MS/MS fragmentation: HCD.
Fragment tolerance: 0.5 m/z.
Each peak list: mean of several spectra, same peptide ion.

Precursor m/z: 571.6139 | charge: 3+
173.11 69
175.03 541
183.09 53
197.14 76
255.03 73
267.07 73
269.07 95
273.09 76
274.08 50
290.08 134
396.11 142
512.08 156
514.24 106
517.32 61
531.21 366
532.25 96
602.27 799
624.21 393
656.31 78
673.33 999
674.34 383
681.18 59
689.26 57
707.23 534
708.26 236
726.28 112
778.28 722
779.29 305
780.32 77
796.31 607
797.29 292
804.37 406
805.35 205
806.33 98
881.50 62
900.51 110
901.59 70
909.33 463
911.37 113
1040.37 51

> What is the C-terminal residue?
That is arginine (R).

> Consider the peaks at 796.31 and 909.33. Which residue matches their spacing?
The gap comes to 113.02. The residue that fits is leucine or isoleucine (L/I), residue mass 113.08.

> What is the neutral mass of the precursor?
The m/z less the proton mass (1.00728), all multiplied by 3, is 1711.820 Da.

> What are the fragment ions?
175.03,y1
290.08,y2
531.21,y4
602.27,y5
673.33,y6
804.37,y7
396.11,b3
624.21,b5
796.31,b7
909.33,b8
1040.37,b9
273.09,y2-NH3
514.24,y4-NH3
707.23,b6-H2O
778.28,b7-H2O
512.08,b9-H2O++ or b9-NH3++
532.25,y4 M+1
674.34,y6 M+1
708.26,b6-H2O M+1
779.29,b7-H2O M+1
797.29,b7 M+1
805.35,y7 M+1

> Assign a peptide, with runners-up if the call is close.
(+42.01)-SEHDLTALMAAQLDR [0.99]

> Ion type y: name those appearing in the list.
y1, y2, y4, y5, y6 and y7.

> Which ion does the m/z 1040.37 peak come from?
Ion: b9. m/z: 1040.37. Corresponds to the first 9 residues (SEHDLTALM), charge 1+.